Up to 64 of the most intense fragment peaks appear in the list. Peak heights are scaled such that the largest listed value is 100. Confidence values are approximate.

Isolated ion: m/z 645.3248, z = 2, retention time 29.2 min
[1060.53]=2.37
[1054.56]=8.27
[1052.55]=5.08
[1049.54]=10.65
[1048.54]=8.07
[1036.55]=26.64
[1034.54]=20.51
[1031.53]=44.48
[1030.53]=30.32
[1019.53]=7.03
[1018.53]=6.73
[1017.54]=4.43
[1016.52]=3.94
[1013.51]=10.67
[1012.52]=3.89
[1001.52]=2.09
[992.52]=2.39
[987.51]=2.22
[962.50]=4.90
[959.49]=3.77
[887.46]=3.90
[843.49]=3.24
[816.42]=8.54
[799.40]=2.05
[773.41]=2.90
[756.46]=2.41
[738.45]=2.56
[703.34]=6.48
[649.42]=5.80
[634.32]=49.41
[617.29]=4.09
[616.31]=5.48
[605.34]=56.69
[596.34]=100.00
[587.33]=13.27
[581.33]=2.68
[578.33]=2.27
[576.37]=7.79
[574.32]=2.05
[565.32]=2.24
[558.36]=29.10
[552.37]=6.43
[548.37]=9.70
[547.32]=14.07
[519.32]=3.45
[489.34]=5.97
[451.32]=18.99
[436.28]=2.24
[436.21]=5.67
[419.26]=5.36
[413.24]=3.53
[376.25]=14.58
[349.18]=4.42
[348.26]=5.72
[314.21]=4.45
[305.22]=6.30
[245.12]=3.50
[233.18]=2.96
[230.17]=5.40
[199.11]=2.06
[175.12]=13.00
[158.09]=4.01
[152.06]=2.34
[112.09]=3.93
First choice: (+304.21)-AIS(+79.97)PTSSSR - high
Theoretical neutral mass: 1288.6349 Da | Share of listed intensity explained: 42% | Source protein: Protein unc-13 homolog B (UNC13B, O14795) | Stretches of unproven order: P4-T5
Labelled peaks:
[1060.53]=2.37 = n/a
[1054.56]=8.27 = n/a
[1052.55]=5.08 = n/a
[1049.54]=10.65 = n/a
[1048.54]=8.07 = n/a
[1036.55]=26.64 = n/a
[1034.54]=20.51 = n/a
[1031.53]=44.48 = n/a
[1030.53]=30.32 = n/a
[1019.53]=7.03 = n/a
[1018.53]=6.73 = n/a
[1017.54]=4.43 = n/a
[1016.52]=3.94 = n/a
[1013.51]=10.67 = n/a
[1012.52]=3.89 = n/a
[1001.52]=2.09 = n/a
[992.52]=2.39 = n/a
[987.51]=2.22 = n/a
[962.50]=4.90 = n/a
[959.49]=3.77 = n/a
[887.46]=3.90 = n/a
[843.49]=3.24 = b6-H3PO4
[816.42]=8.54 = y8-H3PO4
[799.40]=2.05 = n/a
[773.41]=2.90 = n/a
[756.46]=2.41 = b5-H3PO4
[738.45]=2.56 = n/a
[703.34]=6.48 = y7-H3PO4
[649.42]=5.80 = n/a
[634.32]=49.41 = y6
[617.29]=4.09 = y6-NH3
[616.31]=5.48 = y6-H2O
[605.34]=56.69 = n/a
[596.34]=100.00 = prec-H3PO4++
[587.33]=13.27 = n/a
[581.33]=2.68 = n/a
[578.33]=2.27 = n/a
[576.37]=7.79 = n/a
[574.32]=2.05 = n/a
[565.32]=2.24 = n/a
[558.36]=29.10 = b3-H3PO4
[552.37]=6.43 = n/a
[548.37]=9.70 = n/a
[547.32]=14.07 = n/a
[519.32]=3.45 = n/a
[489.34]=5.97 = b2
[451.32]=18.99 = n/a
[436.28]=2.24 = n/a
[436.21]=5.67 = y4
[419.26]=5.36 = n/a
[413.24]=3.53 = n/a
[376.25]=14.58 = b1
[349.18]=4.42 = y3
[348.26]=5.72 = a1
[314.21]=4.45 = n/a
[305.22]=6.30 = cleaved tag
[245.12]=3.50 = y2-NH3
[233.18]=2.96 = n/a
[230.17]=5.40 = n/a
[199.11]=2.06 = PT internal
[175.12]=13.00 = y1
[158.09]=4.01 = y1-NH3
[152.06]=2.34 = n/a
[112.09]=3.93 = imm R-NH3

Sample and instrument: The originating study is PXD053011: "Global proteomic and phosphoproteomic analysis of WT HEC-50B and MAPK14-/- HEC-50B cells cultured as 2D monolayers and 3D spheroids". The sample originates from Homo sapiens. Experimental condition: strain: HEC-50B; material: cells; time: 12 days culture; extract: phosphopeptides (Fe-NTA enrichment); mixed conditions: wild type and MAPK14 knockout, 2D monolayer and 3D spheroid; fraction: 3. Proteins were subjected to digestion with trypsin. The fragmentation method was HCD, and the measurements were made on Orbitrap Exploris 480.